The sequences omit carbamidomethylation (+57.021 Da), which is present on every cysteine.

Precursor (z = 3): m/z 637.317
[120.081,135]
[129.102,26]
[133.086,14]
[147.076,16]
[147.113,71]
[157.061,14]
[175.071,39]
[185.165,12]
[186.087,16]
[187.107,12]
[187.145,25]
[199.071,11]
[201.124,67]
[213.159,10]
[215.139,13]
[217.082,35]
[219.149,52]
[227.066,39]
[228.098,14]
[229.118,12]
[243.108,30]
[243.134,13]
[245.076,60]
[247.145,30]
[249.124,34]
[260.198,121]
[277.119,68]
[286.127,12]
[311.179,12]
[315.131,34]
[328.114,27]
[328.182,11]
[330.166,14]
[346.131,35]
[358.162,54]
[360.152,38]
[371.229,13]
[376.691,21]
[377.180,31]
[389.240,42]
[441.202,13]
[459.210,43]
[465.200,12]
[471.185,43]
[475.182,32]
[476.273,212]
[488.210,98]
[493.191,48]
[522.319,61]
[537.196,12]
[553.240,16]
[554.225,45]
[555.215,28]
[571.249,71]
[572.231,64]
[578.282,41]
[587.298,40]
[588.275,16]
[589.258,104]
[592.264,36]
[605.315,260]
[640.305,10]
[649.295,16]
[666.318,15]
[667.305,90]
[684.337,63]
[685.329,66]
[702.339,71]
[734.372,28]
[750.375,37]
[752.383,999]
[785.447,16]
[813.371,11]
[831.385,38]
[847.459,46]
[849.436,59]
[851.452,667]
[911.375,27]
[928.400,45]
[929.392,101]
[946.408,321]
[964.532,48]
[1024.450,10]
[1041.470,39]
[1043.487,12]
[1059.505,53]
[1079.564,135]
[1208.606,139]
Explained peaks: 147.113 y1, 260.198 y2, 389.240 y3, 476.273 y4, 605.315 y5, 752.383 y6, 376.691 y6++, 851.452 y7, 964.532 y8, 1079.564 y9, 1208.606 y10, 175.071 b2, 360.152 b4, 488.210 b5, 589.258 b6, 702.339 b7, 831.385 b8, 946.408 b9, 1059.505 b10, 129.102 y1-H2O, 371.229 y3-H2O, 734.372 y6-H2O, 157.061 b2-H2O, 228.098 b3-H2O, 471.185 b5-NH3, 571.249 b6-H2O, 572.231 b6-NH3, 684.337 b7-H2O, 813.371 b8-H2O, 928.400 b9-H2O, 929.392 b9-NH3, 147.076 a2, 185.165 internal IV-CO, 186.087 internal AN, 187.145 internal TI-CO, 199.071 internal ES-H2O, 201.124 internal DI-CO, 213.159 internal IV, 215.139 internal TI, 217.082 internal ES, 219.149 internal VF-CO, 227.066 internal ED-H2O, 229.118 internal DI, 243.108 internal NQ, 243.134 internal IE, 245.076 internal ED, 247.145 internal VF, 249.124 internal FE-CO, 277.119 internal FE, 330.166 internal SEL, 358.162 internal IED, 459.210 internal TIED, 493.191 internal FESE, 120.081 imm. F
Best match: SSANQTIEDIVFESELK
Match confidence: 99%
Alternatives: -
Formula: C82H132N20O32
Monoisotopic mass: 1908.9317 Da
Share of listed intensity explained: 83%
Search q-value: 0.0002
Source protein: Protein slender lobes-like (LOC113502523, A0A7E5WGU7)
Protein positions: 1633-1649
Measured neutral mass: 1908.929 Da

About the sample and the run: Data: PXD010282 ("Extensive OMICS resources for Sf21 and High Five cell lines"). Organisms in this study: Spodoptera frugiperda and Trichoplusia ni. The sample: strain: High Five; material: cells; extract: tryptic peptides, high pH reversed-phase prefractionated; method: MaxQuant Andromeda peak list, HCD FTMS. Cleavage enzyme: trypsin. Processing: isotope clusters collapsed and converted to charge 1; other peaks left as measured.